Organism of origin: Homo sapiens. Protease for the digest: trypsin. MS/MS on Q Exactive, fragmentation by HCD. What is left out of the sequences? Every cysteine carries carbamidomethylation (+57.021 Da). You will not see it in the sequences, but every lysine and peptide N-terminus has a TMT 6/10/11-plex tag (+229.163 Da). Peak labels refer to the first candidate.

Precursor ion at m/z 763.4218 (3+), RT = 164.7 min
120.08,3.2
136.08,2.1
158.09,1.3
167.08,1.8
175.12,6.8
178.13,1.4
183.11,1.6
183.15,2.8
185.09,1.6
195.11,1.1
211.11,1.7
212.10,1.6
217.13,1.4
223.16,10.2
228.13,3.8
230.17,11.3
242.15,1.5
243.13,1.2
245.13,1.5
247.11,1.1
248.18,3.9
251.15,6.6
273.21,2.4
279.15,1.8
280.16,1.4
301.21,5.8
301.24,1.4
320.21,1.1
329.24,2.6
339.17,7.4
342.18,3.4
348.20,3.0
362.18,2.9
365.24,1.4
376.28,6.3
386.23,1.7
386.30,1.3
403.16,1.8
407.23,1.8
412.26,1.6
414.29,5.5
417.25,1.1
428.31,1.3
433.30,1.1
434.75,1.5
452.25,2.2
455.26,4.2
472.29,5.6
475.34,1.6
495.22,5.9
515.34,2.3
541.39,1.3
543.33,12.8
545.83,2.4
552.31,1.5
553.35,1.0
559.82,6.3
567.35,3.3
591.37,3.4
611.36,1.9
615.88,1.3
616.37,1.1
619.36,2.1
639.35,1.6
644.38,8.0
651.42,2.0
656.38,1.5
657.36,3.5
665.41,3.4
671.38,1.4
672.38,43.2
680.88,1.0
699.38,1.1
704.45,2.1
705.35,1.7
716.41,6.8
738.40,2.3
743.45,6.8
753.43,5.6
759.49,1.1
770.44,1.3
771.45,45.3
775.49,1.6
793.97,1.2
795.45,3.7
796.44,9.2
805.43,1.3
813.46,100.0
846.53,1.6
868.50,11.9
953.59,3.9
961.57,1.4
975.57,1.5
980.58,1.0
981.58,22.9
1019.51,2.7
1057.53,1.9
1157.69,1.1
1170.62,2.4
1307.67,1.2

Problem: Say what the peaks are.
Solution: 175.12 is y1 +R, 472.29 is y4 +PSL, 619.36 is y5 +F, 716.41 is y6 +P, 813.46 is y7 +P, 407.23 is y7++, 1057.53 is y9 +ED, 1170.62 is y10 +I, 1307.67 is y11 +H, 301.21 is b1 +A, 414.29 is b2 +L, 543.33 is b3 +E, 672.38 is b4 +E, 771.45 is b5 +V, 868.50 is b6 +P, 981.58 is b7 +I, 559.82 is b8++ +H, 616.37 is b9++ +I, 680.88 is b10++ +E, 738.40 is b11++ +D, 158.09 is y1-NH3, 455.26 is y4-NH3, 228.13 is y4-NH3++, 699.38 is y6-NH3, 795.45 is y7-H2O, 796.44 is y7-NH3, 753.43 is b5-H2O, 273.21 is a1, 386.30 is a2, 515.34 is a3, 644.38 is a4, 743.45 is a5, 953.59 is a7, 167.08 is internal-PS-H2O, 185.09 is internal-PS, 195.11 is internal-PP, 217.13 is internal-PF-CO, 223.16 is internal-IH-CO, 243.13 is internal-LE, 245.13 is internal-PF, 251.15 is internal-IH, 342.18 is internal-PPF, 348.20 is internal-PIH, 495.22 is internal-HIED, 639.35 is internal-PPFPSL, 705.35 is internal-PIHIED, 120.08 is immonium F, 230.17 is whole tag

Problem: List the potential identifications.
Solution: ALEEVPIHIEDPPFPSLR
Match confidence: 99%

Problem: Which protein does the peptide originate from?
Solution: F-actin-uncapping protein LRRC16A (CARMIL1, Q5VZK9), residues 945 to 962.

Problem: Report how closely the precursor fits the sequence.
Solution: The calculated m/z is 763.4211, so the error is +0.9 ppm.